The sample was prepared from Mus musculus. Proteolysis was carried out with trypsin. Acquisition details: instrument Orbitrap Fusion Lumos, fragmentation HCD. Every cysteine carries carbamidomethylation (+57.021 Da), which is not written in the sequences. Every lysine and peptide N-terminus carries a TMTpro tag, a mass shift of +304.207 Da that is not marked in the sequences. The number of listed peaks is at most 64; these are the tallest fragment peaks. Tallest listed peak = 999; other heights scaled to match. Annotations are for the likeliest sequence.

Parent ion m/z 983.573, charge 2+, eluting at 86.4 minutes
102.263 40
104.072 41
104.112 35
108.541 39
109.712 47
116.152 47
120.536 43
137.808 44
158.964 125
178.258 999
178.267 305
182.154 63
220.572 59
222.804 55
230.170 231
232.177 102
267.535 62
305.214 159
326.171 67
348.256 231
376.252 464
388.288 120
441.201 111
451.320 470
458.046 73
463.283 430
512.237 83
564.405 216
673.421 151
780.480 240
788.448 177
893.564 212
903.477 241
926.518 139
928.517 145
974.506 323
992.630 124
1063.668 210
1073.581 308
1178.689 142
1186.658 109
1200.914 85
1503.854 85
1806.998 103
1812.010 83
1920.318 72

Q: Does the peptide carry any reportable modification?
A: No reportable modification.

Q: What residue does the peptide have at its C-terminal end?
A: Lysine [K].

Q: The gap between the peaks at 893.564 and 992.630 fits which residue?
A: It works out to 99.066, which fits valine (V) (residue mass 99.068).

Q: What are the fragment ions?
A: y1 +K (451.320), y2 +L (564.405), y4 +SE (780.480), y5 +L (893.564), y6 +V (992.630), y7 +A (1063.668), y8 +D (1178.689), y11 +PLD (1503.854), b1 +A (376.252), b2 +S (463.283), b4 +PL (673.421), b5 +D (788.448), b6 +D (903.477), b7 +A (974.506), b8 +V (1073.581), b9 +L (1186.658), a1 (348.256), internal PLD (326.171), internal PLDD (441.201), internal PLDDA (512.237), intact tag (305.214)

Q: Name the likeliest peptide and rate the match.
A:
  ASPLDDAVLSELK (0.99)